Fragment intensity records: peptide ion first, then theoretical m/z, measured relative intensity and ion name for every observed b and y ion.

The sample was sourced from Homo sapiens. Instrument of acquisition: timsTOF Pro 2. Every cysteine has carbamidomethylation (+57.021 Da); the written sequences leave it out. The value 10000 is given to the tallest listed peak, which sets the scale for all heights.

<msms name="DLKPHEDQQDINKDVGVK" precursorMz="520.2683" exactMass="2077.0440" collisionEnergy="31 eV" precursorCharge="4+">
<mass_to_charge>360.687 402.271 482.230 517.298 591.325 603.773 645.393 679.849 720.367 744.370 759.436 835.394 872.520 963.453 987.547 1091.512 1206.539</mass_to_charge>
<RelativeIntensity>7202 9873 5552 4153 10000 4958 4746 7671 3728 9238 4534 3433 2585 6016 3687 3813 3179</RelativeIntensity>
<ann>"b6(2+)" "y4" "b8(2+)" "y5" "b5" "b10(2+)" "y6" "y12(2+)" "b6" "y13(2+)" "y7" "b7" "y8" "b8" "y9" "b9" "b10"</ann>
</msms>

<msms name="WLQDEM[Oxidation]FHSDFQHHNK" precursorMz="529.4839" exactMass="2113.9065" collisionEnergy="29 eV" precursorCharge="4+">
<mass_to_charge>261.156 300.171 398.215 463.217 506.733 535.274 575.263 648.797 722.315 786.836 810.401 844.350 908.379 925.427 1012.460 1296.587</mass_to_charge>
<RelativeIntensity>3003 5015 4519 5073 5220 4023 4431 10000 5508 4868 1021 4868 4810 2886 2012 4141</RelativeIntensity>
<ann>"y2" "b2" "y3" "y7(2+)" "y8(2+)" "y4" "y9(2+)" "y10(2+)" "y11(2+)" "y12(2+)" "y6" "y13(2+)" "y14(2+)" "y7" "y8" "y10"</ann>
</msms>

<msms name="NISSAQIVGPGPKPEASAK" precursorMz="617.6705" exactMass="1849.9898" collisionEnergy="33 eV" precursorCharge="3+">
<mass_to_charge>315.166 414.235 473.235 491.272 505.262 519.783 569.317 602.314 625.859 689.888 714.378 725.407 730.409 768.923 812.439 813.446 817.431 827.462 868.981 884.484 981.536 1038.558 1137.626 1250.710</mass_to_charge>
<RelativeIntensity>1281 848 1038 1479 1575 1799 1436 1444 1617 2578 1410 2136 856 2881 10000 2206 926 415 926 381 1367 813 580 623</RelativeIntensity>
<ann>"b3" "y8(2+)" "b5" "y10(2+)" "y5" "y11(2+)" "y12(2+)" "y6" "y13(2+)" "y14(2+)" "b7" "y15(2+)" "y7" "y16(2+)" "y17(2+)" "b8" "b17(2+)" "y8" "y18(2+)" "y9" "y10" "y11" "y12" "y13"</ann>
</msms>

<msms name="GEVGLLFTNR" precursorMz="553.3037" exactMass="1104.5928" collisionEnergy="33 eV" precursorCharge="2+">
<mass_to_charge>286.140 343.161 390.210 537.278 650.362 763.446 817.445 820.468 919.536</mass_to_charge>
<RelativeIntensity>3894 3000 2639 10000 6362 2405 1469 8257 2362</RelativeIntensity>
<ann>"b3" "b4" "y3" "y4" "y5" "y6" "b8" "y7" "y8"</ann>
</msms>